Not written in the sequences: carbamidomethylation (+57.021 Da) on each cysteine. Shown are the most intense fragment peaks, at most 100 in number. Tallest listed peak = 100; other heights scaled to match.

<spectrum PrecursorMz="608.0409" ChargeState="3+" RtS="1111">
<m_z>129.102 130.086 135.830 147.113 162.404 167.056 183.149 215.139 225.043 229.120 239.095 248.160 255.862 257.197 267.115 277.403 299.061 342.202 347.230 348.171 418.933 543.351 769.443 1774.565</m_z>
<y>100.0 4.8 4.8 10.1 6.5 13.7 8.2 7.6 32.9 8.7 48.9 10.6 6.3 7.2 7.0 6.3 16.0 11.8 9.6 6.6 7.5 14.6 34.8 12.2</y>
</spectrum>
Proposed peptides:
#1 KVEIVEVKKPEPVVTK (confidence 0.90)
Elemental formula: C84H148N20O24
Calculated mass: 1821.0975 Da
Intensity explained: 51%
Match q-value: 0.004
Protein: Keratin, type I cytoskeletal 13 (LOC106564957, A0A1S3L7Q2)
Observed mass: 1821.101 Da
Peak assignments:
129.102	y1-H2O+
130.086	y1-NH3+
147.113	y1+
215.139	y4-NH3++
248.160	y2+
342.202	internal VEI
347.230	y3+
543.351	y5+
769.443	y7+

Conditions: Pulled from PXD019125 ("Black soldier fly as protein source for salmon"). Origin (species): Salmo salar. The enzyme used for digestion was trypsin. Instrument used: Q Exactive. Fragmentation used: HCD.